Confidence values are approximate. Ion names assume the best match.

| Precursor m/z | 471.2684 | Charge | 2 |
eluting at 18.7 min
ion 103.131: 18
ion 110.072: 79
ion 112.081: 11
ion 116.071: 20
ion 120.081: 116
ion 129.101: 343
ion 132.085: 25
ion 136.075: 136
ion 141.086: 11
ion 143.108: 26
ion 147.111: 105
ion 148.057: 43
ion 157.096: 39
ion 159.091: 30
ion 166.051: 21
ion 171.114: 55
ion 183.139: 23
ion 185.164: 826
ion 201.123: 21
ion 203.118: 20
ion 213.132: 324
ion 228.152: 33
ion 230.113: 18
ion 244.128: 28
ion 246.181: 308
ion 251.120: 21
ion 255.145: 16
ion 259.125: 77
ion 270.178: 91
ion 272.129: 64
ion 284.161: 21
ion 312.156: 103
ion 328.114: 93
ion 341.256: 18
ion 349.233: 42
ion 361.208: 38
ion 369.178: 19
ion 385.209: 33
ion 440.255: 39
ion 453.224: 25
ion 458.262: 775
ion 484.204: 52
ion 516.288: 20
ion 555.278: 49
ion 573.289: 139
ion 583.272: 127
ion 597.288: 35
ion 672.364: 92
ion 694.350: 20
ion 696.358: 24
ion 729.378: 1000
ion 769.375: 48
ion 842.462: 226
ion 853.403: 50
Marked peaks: y1 at 147.111; y2 at 246.181; y3 at 361.208; y4 at 458.262; y5 at 573.289; y7 at 729.378; y8 at 842.462; b3 at 270.178; b7 at 696.358; y1-H2O at 129.101; y4-H2O at 440.255; y5-H2O at 555.278; a2 at 185.164; int GV at 157.096; int LG at 171.114; int VDP at 312.156; int DPD at 328.114; int GVDP at 369.178; int LGVD at 385.209
Assignment: VLGVDPDVK 99%
Modifications: none | Error: -0.7 ppm | Explained intensity: 71% | Bonds covered: 8 of 8 | Measured neutral mass: 940.522 Da

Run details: Enzyme used for proteolysis: trypsin.